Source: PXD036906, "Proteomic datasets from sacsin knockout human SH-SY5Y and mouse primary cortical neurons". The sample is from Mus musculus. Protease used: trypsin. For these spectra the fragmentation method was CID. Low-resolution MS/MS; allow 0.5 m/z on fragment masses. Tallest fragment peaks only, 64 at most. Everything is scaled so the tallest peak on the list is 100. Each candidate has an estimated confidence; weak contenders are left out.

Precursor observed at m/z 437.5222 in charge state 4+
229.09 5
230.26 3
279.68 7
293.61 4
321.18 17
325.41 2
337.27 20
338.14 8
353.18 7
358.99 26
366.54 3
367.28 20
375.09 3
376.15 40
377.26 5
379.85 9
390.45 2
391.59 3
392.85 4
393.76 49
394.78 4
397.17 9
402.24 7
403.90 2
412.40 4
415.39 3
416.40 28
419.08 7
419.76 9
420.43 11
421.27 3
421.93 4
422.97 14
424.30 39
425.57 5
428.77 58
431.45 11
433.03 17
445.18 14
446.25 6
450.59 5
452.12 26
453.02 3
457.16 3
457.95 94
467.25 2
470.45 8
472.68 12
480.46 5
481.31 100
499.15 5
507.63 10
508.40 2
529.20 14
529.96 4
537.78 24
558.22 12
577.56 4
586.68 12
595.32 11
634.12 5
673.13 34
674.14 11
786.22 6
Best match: [+229.1629]-SQLDINNK[+229.1629]K[+229.1629]
ID confidence: 0.99
Modifications: a TMT 6/10/11-plex tag on the N-terminus, a TMT 6/10/11-plex tag on K8 and a TMT 6/10/11-plex tag on K9; Elemental formula: C68[13C]12H138N17[15N]3O22; Calculated mass: 1746.0608 Da; Error: -0.6 ppm; Backbone bonds with an ion: 7 of 8; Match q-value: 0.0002; Protein's organism: Mus musculus; Order taken from the database: S1-Q2
Interpreted peaks: 321.18 [y4+++], 337.27 [b4++], 367.28 [y2++], 376.15 [y1], 377.26 [y1 M+1], 393.76 [b5++], 424.30 [y3++], 433.03 [parent-H2O++++], 445.18 [b2], 481.31 [y4++], 507.63 [b7++], 537.78 [y5++], 558.22 [b3], 595.32 [y6++], 673.13 [b4], 674.14 [b4 M+1], 786.22 [b5]